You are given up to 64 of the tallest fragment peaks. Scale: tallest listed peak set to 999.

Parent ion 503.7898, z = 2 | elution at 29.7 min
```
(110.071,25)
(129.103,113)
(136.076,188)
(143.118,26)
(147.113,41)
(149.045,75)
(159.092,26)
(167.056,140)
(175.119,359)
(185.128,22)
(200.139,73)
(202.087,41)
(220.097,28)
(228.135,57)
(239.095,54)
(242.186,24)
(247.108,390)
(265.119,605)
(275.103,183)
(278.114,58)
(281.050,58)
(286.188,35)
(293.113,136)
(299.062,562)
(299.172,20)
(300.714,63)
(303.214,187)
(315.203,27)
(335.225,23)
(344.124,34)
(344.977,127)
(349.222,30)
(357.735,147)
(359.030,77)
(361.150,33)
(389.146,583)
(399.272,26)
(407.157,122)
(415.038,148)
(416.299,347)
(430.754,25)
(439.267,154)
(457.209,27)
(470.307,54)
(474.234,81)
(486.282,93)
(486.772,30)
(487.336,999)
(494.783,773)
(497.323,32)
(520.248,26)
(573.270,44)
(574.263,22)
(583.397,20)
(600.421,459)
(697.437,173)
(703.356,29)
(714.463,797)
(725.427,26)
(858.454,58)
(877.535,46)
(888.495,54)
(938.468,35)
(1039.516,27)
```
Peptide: EYNLALKR
Conf.: firm, 99%
Lower-ranked matches: none in contention
Modifications: none
Matched intensity: 72%
Bonds covered: 7 of 7
Ion assignments:
136.076	imm(Y)
175.119	y1
185.128	internal LA
200.139	internal NL-CO
228.135	internal NL
242.186	internal LK
265.119	a2
275.103	b2-H2O
278.114	internal YN
286.188	y2-NH3
293.113	b2
299.172	internal NLA
300.714	y5++
303.214	y2
349.222	y6-NH3++
357.735	y6++
389.146	b3-H2O
399.272	y3-NH3
407.157	b3
416.299	y3
430.754	y7-NH3++
439.267	y7++
470.307	y4-NH3
487.336	y4
494.783	prec-H2O++
573.270	b5-H2O
583.397	y5-NH3
600.421	y5
697.437	y6-NH3
714.463	y6
877.535	y7

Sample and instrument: The material is from Homo sapiens. Proteins were proteolysed with trypsin. Spectra were acquired by HCD fragmentation.